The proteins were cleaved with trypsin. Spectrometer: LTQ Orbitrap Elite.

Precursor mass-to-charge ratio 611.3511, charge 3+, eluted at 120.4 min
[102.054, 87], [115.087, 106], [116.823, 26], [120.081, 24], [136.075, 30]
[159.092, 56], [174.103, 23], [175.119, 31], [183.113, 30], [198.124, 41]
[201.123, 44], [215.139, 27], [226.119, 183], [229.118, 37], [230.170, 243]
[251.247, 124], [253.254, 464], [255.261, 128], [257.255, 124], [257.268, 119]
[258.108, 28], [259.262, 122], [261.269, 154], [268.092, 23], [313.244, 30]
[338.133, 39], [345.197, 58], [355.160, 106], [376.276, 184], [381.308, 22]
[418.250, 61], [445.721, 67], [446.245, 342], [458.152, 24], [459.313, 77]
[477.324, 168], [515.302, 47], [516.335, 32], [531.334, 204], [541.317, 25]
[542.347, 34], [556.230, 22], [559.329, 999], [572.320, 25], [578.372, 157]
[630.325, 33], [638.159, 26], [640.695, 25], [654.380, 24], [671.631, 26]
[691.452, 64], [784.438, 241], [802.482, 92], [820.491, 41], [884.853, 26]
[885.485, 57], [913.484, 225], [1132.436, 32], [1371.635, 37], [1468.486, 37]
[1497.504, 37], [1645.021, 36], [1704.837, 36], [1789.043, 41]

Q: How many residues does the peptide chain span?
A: Its length is 12 residues.

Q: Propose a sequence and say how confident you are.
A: (+229.16)-DTLPQEVELTTK(+229.16)
Match confidence: 99%

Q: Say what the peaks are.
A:
- imm E, 102.054
- internal PQ-CO, 198.124
- internal EV-CO, 201.123
- internal TL, 215.139
- internal PQ, 226.119
- internal EV, 229.118
- whole tag, 230.170
- internal QE, 258.108
- b1, 345.197
- internal PQE, 355.160
- y1, 376.276
- a2, 418.250
- b2, 446.245
- y2-H2O, 459.313
- y2, 477.324
- a3, 531.334
- b3-H2O, 541.317
- b3, 559.329
- y3, 578.372
- y4, 691.452
- b5, 784.438
- y5-H2O, 802.482
- y5, 820.491
- a6, 885.485
- b6, 913.484

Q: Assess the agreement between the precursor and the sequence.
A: A theoretical m/z of 611.3521 puts the error at -1.6 ppm.